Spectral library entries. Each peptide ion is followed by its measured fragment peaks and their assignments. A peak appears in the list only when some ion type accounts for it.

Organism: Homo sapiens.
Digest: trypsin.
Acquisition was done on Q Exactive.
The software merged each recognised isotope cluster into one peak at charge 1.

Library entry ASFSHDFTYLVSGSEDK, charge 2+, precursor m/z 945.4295
120.082 [64%] "imm F"
129.103 [100%] "y1-H2O"
130.087 [25%] "y1-NH3"
136.077 [48%] "imm Y"
147.114 [42%] "y1"
262.141 [35%] "y2"
373.174 [14%] "y3-H2O"
478.217 [14%] "y4"
525.273 [28%] "int. FTYL"
535.240 [23%] "y5"
622.271 [66%] "y6"
645.266 [31%] "b6"
721.341 [30%] "y7"
834.433 [19%] "y8"
893.379 [14%] "b8"
997.487 [17%] "y9"
1038.446 [20%] "b9-H2O"
1056.446 [15%] "b9"
1098.539 [20%] "y10"
1169.540 [16%] "b10"
1245.611 [22%] "y11"
1360.638 [23%] "y12"
ID confidence: 99%

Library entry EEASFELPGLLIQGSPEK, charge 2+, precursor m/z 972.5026
120.082 [16%] "imm F"
129.103 [6%] "y1-H2O"
130.087 [7%] "y1-NH3"
147.114 [13%] "y1"
207.114 [7%] "int. SF-CO"
231.099 [5%] "a2"
235.109 [7%] "int. SF"
241.084 [7%] "b2-H2O"
259.094 [13%] "b2"
268.167 [9%] "int. LPG"
277.120 [15%] "int. FE"
312.121 [10%] "b3-H2O"
330.132 [6%] "b3"
364.153 [9%] "int. SFE"
373.212 [15%] "y3"
381.253 [12%] "int. LPGL"
399.153 [9%] "b4-H2O"
460.243 [4%] "y4"
494.335 [6%] "int. PGLLI"
517.265 [10%] "y5"
546.223 [6%] "b5-H2O"
622.393 [6%] "int. PGLLIQ"
628.298 [9%] "y6-NH3"
645.324 [14%] "y6"
675.267 [4%] "b6-H2O"
758.409 [12%] "y7"
871.499 [7%] "y8"
1120.653 [4%] "y11-H2O"
1138.656 [100%] "y11"
1251.744 [14%] "y12"
1380.778 [5%] "y13"
ID confidence: 99%

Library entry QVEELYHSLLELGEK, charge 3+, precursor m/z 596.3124
129.103 [76%] "y1-H2O"
130.087 [50%] "y1-NH3"
136.077 [85%] "imm Y"
147.114 [77%] "y1"
200.141 [55%] "a2"
210.125 [20%] "b2-H2O"
211.109 [26%] "b2-NH3"
258.146 [26%] "y2-H2O"
333.179 [62%] "y3"
446.265 [63%] "y4"
468.212 [30%] "b4-H2O"
513.289 [30%] "y9++"
575.307 [31%] "y5"
581.297 [49%] "b5-H2O"
688.390 [30%] "y6"
744.363 [35%] "b6-H2O"
801.479 [36%] "y7"
881.416 [21%] "b7-H2O"
888.511 [100%] "y8"
968.452 [35%] "b8-H2O"
1007.560 [19%] "y9-H2O"
1025.569 [32%] "y9"
ID confidence: 99%

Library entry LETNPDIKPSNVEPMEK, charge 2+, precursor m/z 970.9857
129.103 [39%] "y1-H2O"
130.087 [14%] "y1-NH3"
147.114 [22%] "y1"
185.094 [15%] "int. PS"
201.107 [11%] "int. PM-CO"
212.104 [5%] "int. NP"
213.089 [39%] "int. PD"
214.120 [6%] "int. NV"
215.141 [17%] "a2"
216.099 [20%] "int. TN"
229.102 [8%] "int. PM"
243.136 [29%] "b2"
258.146 [21%] "y2-H2O"
276.158 [14%] "y2"
299.137 [5%] "int. PSN"
326.174 [22%] "b3-H2O"
327.134 [9%] "int. NPD"
358.146 [11%] "int. EPM"
440.219 [14%] "b4-H2O"
454.270 [8%] "int. PDIK"
504.253 [100%] "y4"
527.248 [12%] "int. PSNVE"
670.310 [8%] "b6"
765.381 [6%] "b7-H2O"
933.445 [5%] "y8"
1030.493 [78%] "y9"
1158.593 [20%] "y10"
1483.751 [21%] "y13"
ID confidence: 99%